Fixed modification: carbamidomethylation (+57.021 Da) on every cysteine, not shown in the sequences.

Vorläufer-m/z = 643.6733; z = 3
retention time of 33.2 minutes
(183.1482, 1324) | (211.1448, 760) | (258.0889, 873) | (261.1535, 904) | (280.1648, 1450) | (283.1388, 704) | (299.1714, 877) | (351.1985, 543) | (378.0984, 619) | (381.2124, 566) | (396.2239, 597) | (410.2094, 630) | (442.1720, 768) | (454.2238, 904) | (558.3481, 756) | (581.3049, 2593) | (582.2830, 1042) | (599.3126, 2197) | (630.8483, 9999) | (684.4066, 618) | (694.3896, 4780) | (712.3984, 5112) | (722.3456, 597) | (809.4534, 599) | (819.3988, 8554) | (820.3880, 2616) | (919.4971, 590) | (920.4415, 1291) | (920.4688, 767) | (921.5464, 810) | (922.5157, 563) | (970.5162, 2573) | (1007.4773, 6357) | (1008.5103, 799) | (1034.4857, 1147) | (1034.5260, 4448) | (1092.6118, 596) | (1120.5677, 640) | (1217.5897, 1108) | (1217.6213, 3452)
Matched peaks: 261.1535 [y2 +NK] | 722.3456 [y6] | 819.3988 [y7 +P] | 410.2094 [y7^2] | 920.4415 [y8 +T] | 1007.4773 [y9 +S] | 1120.5677 [y10 +I] | 1217.6213 [y11 +P] | 599.3126 [b7] | 712.3984 [b8 +L] | 809.4534 [b9 +P] | 283.1388 [b3-H2O] | 396.2239 [b4-H2O] | 454.2238 [b5-NH3] | 581.3049 [b7-H2O] | 582.2830 [b7-NH3] | 694.3896 [b8-H2O] | 1092.6118 [b12-H2O] | 183.1482 [int LP-CO] | 211.1448 [int LP] | 258.0889 [int PC] | 299.1714 [int LGAG]
Putative peptide: QATLGAGLPISTPCTTVNK (highly likely)
PTMs: only the fixed ones
Molecular formula: C82H141N23O28S
Precursor mass error: -2.9 ppm
Backbone bonds with an ion: 8 of 18
Neutral mass: 1927.998 Da
Stretches of unproven order: Q1-G7, C14-V17, N18-K19

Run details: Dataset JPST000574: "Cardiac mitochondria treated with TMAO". Biological source: Mus musculus. The study asks whether trimethylamine N-oxide (TMAO), elevated when brown adipose tissue fails in heart failure, impairs cardiac mitochondria. Cardiac mitochondrial fractions from wild-type mice infused with TMAO or PBS were separated by SDS-PAGE; each lane was cut into 7 gel sections and each section digested and injected in duplicate. Proteolysis was carried out with trypsin. Spectrometer: TripleTOF 5600.